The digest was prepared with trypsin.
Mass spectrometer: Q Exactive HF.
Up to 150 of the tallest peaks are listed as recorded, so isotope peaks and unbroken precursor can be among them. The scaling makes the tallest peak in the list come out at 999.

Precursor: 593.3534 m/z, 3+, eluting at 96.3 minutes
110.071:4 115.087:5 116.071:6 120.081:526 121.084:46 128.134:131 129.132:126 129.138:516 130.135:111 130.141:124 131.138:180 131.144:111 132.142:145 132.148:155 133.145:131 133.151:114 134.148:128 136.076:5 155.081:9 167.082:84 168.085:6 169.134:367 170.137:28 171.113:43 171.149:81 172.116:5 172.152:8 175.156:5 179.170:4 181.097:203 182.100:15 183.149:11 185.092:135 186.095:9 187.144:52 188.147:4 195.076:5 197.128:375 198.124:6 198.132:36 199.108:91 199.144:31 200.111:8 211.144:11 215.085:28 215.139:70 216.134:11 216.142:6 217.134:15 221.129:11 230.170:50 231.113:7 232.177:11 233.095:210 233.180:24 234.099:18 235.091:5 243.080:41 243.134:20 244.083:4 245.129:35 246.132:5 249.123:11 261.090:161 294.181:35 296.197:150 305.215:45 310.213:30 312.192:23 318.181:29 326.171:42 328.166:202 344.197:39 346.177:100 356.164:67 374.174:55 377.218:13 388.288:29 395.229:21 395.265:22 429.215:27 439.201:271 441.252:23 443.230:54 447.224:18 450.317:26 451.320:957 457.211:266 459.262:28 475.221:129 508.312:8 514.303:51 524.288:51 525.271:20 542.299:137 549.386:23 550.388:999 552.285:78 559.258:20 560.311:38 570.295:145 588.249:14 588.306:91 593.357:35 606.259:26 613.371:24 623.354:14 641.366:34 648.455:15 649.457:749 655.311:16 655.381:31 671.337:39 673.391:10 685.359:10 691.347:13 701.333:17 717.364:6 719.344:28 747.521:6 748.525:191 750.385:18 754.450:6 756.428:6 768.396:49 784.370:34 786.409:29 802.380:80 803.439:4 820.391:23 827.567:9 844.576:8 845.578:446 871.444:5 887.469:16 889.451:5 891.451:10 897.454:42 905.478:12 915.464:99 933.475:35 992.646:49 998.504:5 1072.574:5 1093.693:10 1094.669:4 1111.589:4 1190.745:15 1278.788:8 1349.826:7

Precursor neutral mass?
Take the m/z, subtract 1.00728, multiply what remains by 3, and you get 1777.038 Da.

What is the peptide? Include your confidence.
EMLTLPTFPVVVK(+304.21) (99%)

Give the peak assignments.
550.39 -> y2; 451.32 -> y1; 649.46 -> y3; 120.08 -> immonium F; 129.14 -> reporter ion; 845.58 -> y5; 197.13 -> int(PV); 169.13 -> int(PV-28); 457.21 -> b4-18; 233.10 -> a2; 181.10 -> int(PT-18); 748.53 -> y4; 131.14 -> reporter ion; 261.09 -> b2; 132.15 -> reporter ion; 296.20 -> int(PVV); 132.14 -> reporter ion; 570.30 -> b5-18; 542.30 -> int(PTFPV); 133.15 -> reporter ion; 128.13 -> reporter ion; 475.22 -> b4; 134.15 -> reporter ion; 129.13 -> reporter ion; 130.14 -> reporter ion; 133.15 -> reporter ion; 131.14 -> reporter ion; 130.14 -> reporter ion; 346.18 -> a3; 915.46 -> b8-18; 588.31 -> b5; 199.11 -> int(PT); 171.15 -> int(VV-28); 215.14 -> int(LT); 356.16 -> b3-18; 374.17 -> b3; 443.23 -> int(PTFP); 187.14 -> int(LT-28); 768.40 -> b7-18; 992.65 -> y6; 121.08 -> immonium F+i; 305.22 -> cleaved tag; 171.11 -> int(PT-28); 243.08 -> b2-18; 344.20 -> int(FPV); 560.31 -> a5; 198.13 -> int(PV)+i; 593.36 -> parent(3+); 245.13 -> int(FP); 933.48 -> b8; 294.18 -> int(TLP-18); 641.37 -> int(PTFPVV); 199.14 -> int(VV); 786.41 -> b7; 170.14 -> int(PV-28)+i; 459.26 -> int(MLTL); 312.19 -> int(TLP); 395.27 -> int(PVVV); 447.22 -> a4; 234.10 -> a2+i; 182.10 -> int(PT-18)+i; 217.13 -> int(FP-28); 1190.75 -> y8; 905.48 -> a8; 221.13 -> int(TF-28); 183.15 -> int(LP-28); 211.14 -> int(LP); 249.12 -> int(TF); 685.36 -> b6; 1093.69 -> y7; 172.15 -> int(VV-28)+i; 200.11 -> int(PT)+i; 231.11 -> int(TF-18); 216.14 -> int(LT)+i; 246.13 -> int(FP)+i; 172.12 -> int(PT-28)+i; 188.15 -> int(LT-28)+i; 244.08 -> b2-18+i; 1111.59 -> b10-18

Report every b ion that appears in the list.
b2, b3, b4, b5, b6, b7 and b8.

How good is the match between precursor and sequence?
Error in ppm: 0.0 (calculated m/z 593.3534).